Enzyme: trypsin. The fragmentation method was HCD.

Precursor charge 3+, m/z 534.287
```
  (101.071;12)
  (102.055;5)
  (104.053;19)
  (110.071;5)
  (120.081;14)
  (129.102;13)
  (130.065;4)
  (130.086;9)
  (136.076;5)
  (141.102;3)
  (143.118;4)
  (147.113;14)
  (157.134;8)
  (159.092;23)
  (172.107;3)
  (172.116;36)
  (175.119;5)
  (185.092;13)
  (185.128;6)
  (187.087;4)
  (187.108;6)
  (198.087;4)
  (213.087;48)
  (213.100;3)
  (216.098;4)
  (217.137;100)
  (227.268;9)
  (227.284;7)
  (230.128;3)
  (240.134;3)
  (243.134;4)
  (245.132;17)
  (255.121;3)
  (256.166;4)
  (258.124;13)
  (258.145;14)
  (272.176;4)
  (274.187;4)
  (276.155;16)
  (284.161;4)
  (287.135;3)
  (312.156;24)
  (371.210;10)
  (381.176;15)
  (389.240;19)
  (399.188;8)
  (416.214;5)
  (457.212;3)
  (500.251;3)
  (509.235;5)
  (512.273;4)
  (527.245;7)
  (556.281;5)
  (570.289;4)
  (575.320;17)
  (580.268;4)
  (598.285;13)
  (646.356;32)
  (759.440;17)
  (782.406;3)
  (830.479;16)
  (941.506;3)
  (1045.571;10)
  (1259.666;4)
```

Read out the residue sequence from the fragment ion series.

The precursor's neutral mass is 1599.839 Da, given m/z 534.287 and charge 3+.

y series, C-terminal end first, starting from the mass of water plus a proton (19.018):
y1 147.113: +128.095 = K
y2 276.155: +129.042 = E
y3 389.240: +113.085 = L/I
y4 575.320: +186.080 = W
y5 646.356: +71.036 = A
y6 759.440: +113.084 = L/I
y7 830.479: +71.039 = A
y9 1045.571: +215.092 = perhaps N + T, or Q + S (order unknown)
y11 1259.666: +214.095 = perhaps D + V (order unknown)
Subtracting the last y ion from MH+: 341.18 = residues left unassigned

The b series goes from the N-terminus, and its starting value is a proton (1.007):
b2 245.132: +244.125 = perhaps F + P, or L/I + M (order unknown)
b4 457.212: +212.080 = perhaps D + P (order unknown)
b5 556.281: +99.069 = V

Given the precursor mass, the b ion at 245.132 and the y ion at 1259.666 break bonds that are 97.06 apart: P
Given the precursor mass, the b ion at 457.212 and the y ion at 1259.666 break bonds that are 115.02 apart: D

So far the sequence reads [gap 244.125]PDV[gap 215.092]ALAWLEK, with masses in place of the unread parts. Read L as L or I.

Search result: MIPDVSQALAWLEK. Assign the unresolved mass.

MI weighs 244.125, for the gap of 244.125.
SQ weighs 215.091, for the gap of 215.092.
Total: 1599.833 Da calculated, 1599.839 Da from the precursor.

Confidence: 99%
Fragment assignments: 101.071 (imm(Q)) | 102.055 (imm(E)) | 104.053 (imm(M)) | 129.102 (y1-H2O) | 130.086 (y1-NH3) | 147.113 (y1) | 157.134 (int. AL-CO) | 159.092 (imm(W)) | 185.092 (int. PD-CO) | 185.128 (int. AL) | 187.108 (int. VS) | 198.087 (int. SQ-H2O) | 213.087 (int. PD) | 216.098 (int. SQ) | 217.137 (a2) | 230.128 (int. AW-CO) | 243.134 (int. LE) | 245.132 (b2) | 256.166 (int. ALA) | 258.124 (int. AW) | 258.145 (y2-H2O) | 276.155 (y2) | 287.135 (int. SQA) | 312.156 (int. PDV) | 371.210 (int. LAW) | 389.240 (y3) | 399.188 (int. PDVS) | 457.212 (b4) | 500.251 (int. AWLE) | 527.245 (int. PDVSQ) | 556.281 (b5) | 575.320 (y4) | 598.285 (int. PDVSQA) | 646.356 (y5) | 759.440 (y6) | 830.479 (y7) | 941.506 (y8-NH3) | 1045.571 (y9) | 1259.666 (y11)